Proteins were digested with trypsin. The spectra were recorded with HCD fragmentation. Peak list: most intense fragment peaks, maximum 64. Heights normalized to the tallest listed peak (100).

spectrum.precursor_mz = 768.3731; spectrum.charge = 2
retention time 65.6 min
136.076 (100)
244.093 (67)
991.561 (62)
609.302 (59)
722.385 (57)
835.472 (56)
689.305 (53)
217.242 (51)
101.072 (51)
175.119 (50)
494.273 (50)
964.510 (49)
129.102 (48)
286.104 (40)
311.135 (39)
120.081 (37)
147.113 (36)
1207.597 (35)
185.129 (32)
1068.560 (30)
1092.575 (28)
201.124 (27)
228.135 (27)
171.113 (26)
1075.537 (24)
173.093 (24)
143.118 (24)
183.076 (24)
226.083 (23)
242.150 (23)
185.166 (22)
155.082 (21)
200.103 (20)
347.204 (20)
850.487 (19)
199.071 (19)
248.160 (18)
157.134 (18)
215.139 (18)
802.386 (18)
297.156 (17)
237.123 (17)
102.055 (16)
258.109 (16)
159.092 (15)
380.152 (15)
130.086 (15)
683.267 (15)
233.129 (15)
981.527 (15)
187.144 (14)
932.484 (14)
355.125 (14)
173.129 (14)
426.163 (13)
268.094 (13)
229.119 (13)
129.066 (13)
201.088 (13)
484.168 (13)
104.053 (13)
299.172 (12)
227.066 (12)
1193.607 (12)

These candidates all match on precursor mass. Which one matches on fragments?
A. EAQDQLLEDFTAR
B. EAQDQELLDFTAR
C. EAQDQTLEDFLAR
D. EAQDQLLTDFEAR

Answer: B
Matched fragment ions of the b and y series: 8 for A, 10 for B, 5 for C and 5 for D.

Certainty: 99%
Annotated peaks: 101.072 (Q immonium), 102.055 (a_1), 120.081 (F immonium), 173.093 (a_2), 175.119 (y_1), 183.076 (b_2-H2O), 201.088 (b_2), 311.135 (b_3-H2O), 347.204 (y_3), 426.163 (b_4-H2O), 494.273 (y_4), 609.302 (y_5), 683.267 (b_6-H2O), 722.385 (y_6), 835.472 (y_7), 964.510 (y_8), 1075.537 (y_9-NH3), 1092.575 (y_9), 1207.597 (y_10)